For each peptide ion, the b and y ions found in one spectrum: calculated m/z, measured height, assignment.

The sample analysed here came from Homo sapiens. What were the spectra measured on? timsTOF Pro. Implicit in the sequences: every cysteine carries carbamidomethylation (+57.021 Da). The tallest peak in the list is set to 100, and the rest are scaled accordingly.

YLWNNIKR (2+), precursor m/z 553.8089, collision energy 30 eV
- 303.214 = 17 "y2"
- 416.298 = 45 "y3"
- 463.234 = 40 "b3"
- 530.341 = 55 "y4"
- 644.384 = 72 "y5"
- 830.463 = 100 "y6"
- 943.547 = 26 "y7"

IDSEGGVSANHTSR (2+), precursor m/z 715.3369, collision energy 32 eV
- 229.118 = 50 "b2"
- 316.150 = 100 "b3"
- 363.199 = 89 "y3"
- 445.193 = 64 "b4"
- 500.258 = 17 "y4"
- 502.214 = 62 "b5"
- 614.300 = 12 "y5"
- 658.304 = 33 "b7"
- 685.338 = 88 "y6"
- 772.370 = 76 "y7"
- 928.460 = 35 "y9"
- 985.481 = 82 "y10"
- 1114.524 = 40 "y11"
- 1168.523 = 12 "b12"
- 1201.556 = 15 "y12"
- 1316.583 = 14 "y13"

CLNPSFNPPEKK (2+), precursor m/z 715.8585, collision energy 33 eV
- 388.165 = 85 "b3"
- 501.303 = 77 "y4"
- 572.250 = 42 "b5"
- 598.356 = 42 "y5"
- 712.399 = 88 "y6"
- 930.414 = 94 "b8"
- 1043.552 = 100 "y9"
- 1156.509 = 40 "b10"
- 1157.595 = 100 "y10"

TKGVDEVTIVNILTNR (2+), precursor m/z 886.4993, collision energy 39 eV
- 230.150 = 53 "b2"
- 287.171 = 20 "b3"
- 289.162 = 25 "y2"
- 386.240 = 35 "b4"
- 390.210 = 26 "y3"
- 501.267 = 65 "b5"
- 503.294 = 80 "y4"
- 616.378 = 30 "y5"
- 630.309 = 43 "b6"
- 729.378 = 100 "b7"
- 730.421 = 77 "y6"
- 829.489 = 61 "y7"
- 830.425 = 35 "b8"
- 942.573 = 6 "y8"
- 943.509 = 43 "b9"
- 1042.578 = 27 "b10"
- 1043.621 = 70 "y9"
- 1142.689 = 60 "y10"
- 1156.621 = 21 "b11"
- 1269.705 = 25 "b12"
- 1271.732 = 28 "y11"
- 1382.789 = 26 "b13"
- 1386.759 = 30 "y12"
- 1485.827 = 13 "y13"
- 1542.849 = 21 "y14"
- 1597.880 = 14 "b15"

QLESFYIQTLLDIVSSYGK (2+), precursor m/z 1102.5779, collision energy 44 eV
- 242.150 = 65 "b2"
- 367.198 = 28 "y3"
- 371.193 = 87 "b3"
- 454.230 = 25 "y4"
- 458.225 = 42 "b4"
- 541.262 = 60 "y5"
- 605.293 = 76 "b5"
- 640.330 = 73 "y6"
- 753.414 = 77 "y7"
- 768.356 = 73 "b6"
- 868.441 = 95 "y8"
- 881.440 = 58 "b7"
- 981.525 = 40 "y9"
- 1009.499 = 21 "b8"
- 1094.609 = 63 "y10"
- 1110.547 = 22 "b9"
- 1195.657 = 60 "y11"
- 1223.631 = 100 "b10"
- 1323.715 = 11 "y12"
- 1336.715 = 21 "b11"
- 1436.800 = 21 "y13"
- 1451.742 = 25 "b12"
- 1599.863 = 28 "y14"
- 1663.894 = 54 "b14"

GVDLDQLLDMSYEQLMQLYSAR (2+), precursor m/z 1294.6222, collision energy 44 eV
- 333.188 = 27 "y3"
- 385.208 = 31 "b4"
- 496.251 = 64 "y4"
- 500.235 = 36 "b5"
- 609.336 = 43 "y5"
- 628.294 = 20 "b6"
- 737.394 = 89 "y6"
- 741.378 = 30 "b7"
- 854.462 = 100 "b8"
- 868.435 = 55 "y7"
- 969.489 = 66 "b9"
- 981.519 = 34 "y8"
- 1100.529 = 46 "b10"
- 1109.577 = 9 "y9"
- 1187.561 = 10 "b11"
- 1238.620 = 47 "y10"
- 1350.625 = 33 "b12"
- 1401.683 = 20 "y11"
- 1479.667 = 12 "b13"
- 1488.715 = 24 "y12"
- 1607.726 = 20 "b14"
- 1619.756 = 19 "y13"

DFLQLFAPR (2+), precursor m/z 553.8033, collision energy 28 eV
- 263.103 = 13 "b2"
- 272.172 = 37 "y2"
- 343.209 = 52 "y3"
- 376.187 = 24 "b3"
- 490.277 = 78 "y4"
- 504.245 = 52 "b4"
- 603.361 = 100 "y5"
- 617.329 = 45 "b5"
- 731.420 = 97 "y6"
- 844.504 = 86 "y7"

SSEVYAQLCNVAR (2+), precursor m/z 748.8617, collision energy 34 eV
- 304.114 = 17 "b3"
- 403.182 = 81 "b4"
- 459.267 = 100 "y4"
- 566.246 = 44 "b5"
- 619.298 = 35 "y5"
- 637.283 = 17 "b6"
- 732.382 = 35 "y6"
- 860.441 = 93 "y7"
- 878.425 = 76 "b8"
- 931.478 = 89 "y8"
- 1094.541 = 52 "y9"
- 1193.609 = 63 "y10"
- 1251.567 = 50 "b11"
- 1322.652 = 19 "y11"

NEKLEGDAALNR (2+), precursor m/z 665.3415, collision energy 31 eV
- 485.272 = 12 "b4"
- 544.320 = 60 "y5"
- 614.314 = 52 "b5"
- 659.347 = 39 "y6"
- 716.369 = 42 "y7"
- 845.411 = 56 "y8"
- 958.495 = 100 "y9"

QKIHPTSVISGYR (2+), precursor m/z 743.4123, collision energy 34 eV
- 370.245 = 57 "b3"
- 482.236 = 35 "y4"
- 507.304 = 89 "b4"
- 595.320 = 64 "y5"
- 694.388 = 48 "y6"
- 882.468 = 76 "y8"
- 979.521 = 100 "y9"
- 1116.580 = 39 "y10"
- 1229.664 = 71 "y11"